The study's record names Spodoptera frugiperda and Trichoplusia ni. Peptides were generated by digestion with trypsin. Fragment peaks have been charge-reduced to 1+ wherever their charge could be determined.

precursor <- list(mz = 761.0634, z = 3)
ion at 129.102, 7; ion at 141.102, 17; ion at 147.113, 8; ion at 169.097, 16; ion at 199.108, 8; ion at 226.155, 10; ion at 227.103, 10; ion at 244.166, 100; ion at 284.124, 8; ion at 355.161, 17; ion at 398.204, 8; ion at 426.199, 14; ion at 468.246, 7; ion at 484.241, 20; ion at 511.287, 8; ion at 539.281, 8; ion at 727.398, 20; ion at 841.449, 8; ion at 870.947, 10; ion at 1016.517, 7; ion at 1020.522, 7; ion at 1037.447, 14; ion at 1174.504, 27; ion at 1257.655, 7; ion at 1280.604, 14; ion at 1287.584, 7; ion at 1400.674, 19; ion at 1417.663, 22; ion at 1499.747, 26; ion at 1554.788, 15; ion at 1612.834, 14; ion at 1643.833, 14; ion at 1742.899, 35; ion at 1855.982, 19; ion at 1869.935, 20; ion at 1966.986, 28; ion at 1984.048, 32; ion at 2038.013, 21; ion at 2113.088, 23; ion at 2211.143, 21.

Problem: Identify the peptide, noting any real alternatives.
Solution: APEGAIVLLHAC(+57.02)AHNPTGIDPK
Estimated confidence: very strong

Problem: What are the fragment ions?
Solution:
  129.102 y1-H2O
  141.102 a2
  147.113 y1
  169.097 b2
  199.108 int PT
  226.155 y2-H2O
  227.103 int PE
  244.166 y2
  284.124 int PEG
  355.161 b4
  398.204 a5
  426.199 b5
  468.246 int PEGAI
  484.241 int PTGID
  511.287 y5-H2O
  539.281 b6
  727.398 y7
  841.449 y8
  1280.604 y12
  1417.663 y13
  1554.788 b15
  1643.833 y15
  1742.899 y16
  1855.982 y17
  1984.048 y19
  2038.013 b20
  2113.088 y20

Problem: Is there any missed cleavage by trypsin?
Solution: No missed sites.

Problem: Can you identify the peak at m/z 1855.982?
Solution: For m/z 1855.982, the assignment is y17: the last 17 residues (IVLLHACAHNPTGIDPK), charge 1+.